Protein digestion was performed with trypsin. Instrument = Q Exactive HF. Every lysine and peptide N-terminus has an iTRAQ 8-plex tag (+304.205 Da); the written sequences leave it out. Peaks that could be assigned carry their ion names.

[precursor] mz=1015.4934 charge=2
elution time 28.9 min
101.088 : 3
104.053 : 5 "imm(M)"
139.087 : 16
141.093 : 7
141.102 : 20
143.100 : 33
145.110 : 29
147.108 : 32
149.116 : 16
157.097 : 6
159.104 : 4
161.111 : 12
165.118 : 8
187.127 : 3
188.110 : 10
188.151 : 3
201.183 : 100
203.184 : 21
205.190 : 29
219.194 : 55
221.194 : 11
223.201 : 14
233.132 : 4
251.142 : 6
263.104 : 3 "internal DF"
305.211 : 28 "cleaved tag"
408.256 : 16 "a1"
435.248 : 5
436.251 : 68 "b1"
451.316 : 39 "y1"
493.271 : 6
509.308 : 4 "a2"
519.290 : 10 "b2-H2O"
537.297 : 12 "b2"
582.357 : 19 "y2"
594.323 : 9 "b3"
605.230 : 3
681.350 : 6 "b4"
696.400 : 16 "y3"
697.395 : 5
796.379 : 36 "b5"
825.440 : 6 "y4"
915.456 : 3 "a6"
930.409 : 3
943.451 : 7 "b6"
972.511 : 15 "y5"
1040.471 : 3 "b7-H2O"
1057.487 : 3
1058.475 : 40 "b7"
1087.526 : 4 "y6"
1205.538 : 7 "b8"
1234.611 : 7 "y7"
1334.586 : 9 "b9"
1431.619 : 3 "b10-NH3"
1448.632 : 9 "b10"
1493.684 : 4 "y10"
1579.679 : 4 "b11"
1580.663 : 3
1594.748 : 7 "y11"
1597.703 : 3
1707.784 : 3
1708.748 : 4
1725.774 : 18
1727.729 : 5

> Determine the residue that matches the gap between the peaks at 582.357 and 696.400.
Observed difference: 114.043. Matching residue: asparagine (N). Residue mass: 114.043.

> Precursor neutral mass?
Mass (neutral) 2028.972 Da, computed as (m/z − 1.00728) × 2.

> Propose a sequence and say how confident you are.
MTGSDFDFENMK
Estimated confidence: confident
Not ruled out: none

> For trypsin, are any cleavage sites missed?
No site was missed.

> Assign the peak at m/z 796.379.
That peak, m/z 796.379, is b5: the first 5 residues (MTGSD), charge 1+.